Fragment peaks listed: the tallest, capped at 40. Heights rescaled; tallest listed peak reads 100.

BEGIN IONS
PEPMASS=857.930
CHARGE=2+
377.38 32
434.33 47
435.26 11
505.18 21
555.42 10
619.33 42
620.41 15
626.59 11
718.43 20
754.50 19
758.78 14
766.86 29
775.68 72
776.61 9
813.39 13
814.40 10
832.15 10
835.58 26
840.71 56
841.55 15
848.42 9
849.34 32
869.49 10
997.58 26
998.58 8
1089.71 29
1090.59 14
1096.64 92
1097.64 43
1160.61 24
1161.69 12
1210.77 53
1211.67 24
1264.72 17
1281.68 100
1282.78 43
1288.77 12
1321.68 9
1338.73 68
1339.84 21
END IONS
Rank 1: LGQQQAKDQVNAGPNF, very high
Chemical formula: C73H115N23O25
Intensity explained: 83%
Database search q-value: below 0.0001
Neutral mass: 1713.845 Da
Residues whose order the peaks leave open: L1-Q4, P14-N15
Assigned peaks:
  377.38 y3
  434.33 y4
  435.26 y4 iso1
  505.18 y5
  555.42 b5
  619.33 y6
  620.41 y6 iso1
  626.59 b6
  718.43 y7
  754.50 b7
  775.68 b15++
  849.34 parent-H2O++
  869.49 b8
  997.58 b9
  998.58 b9 iso1
  1089.71 y10
  1090.59 y10 iso1
  1096.64 b10
  1097.64 b10 iso1
  1160.61 y11
  1161.69 y11 iso1
  1210.77 b11
  1211.67 b11 iso1
  1264.72 b12-NH3
  1281.68 b12
  1282.78 b12 iso1
  1288.77 y12
  1321.68 b13-NH3
  1338.73 b13
  1339.84 b13 iso1

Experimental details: Species listed for the study: Bathymodiolus thermophilus and Bathymodiolus azoricus. Sample conditions: material: gill tissue. Enzymatic digestion was performed using trypsin. Fragment m/z values are accurate only to about 0.5.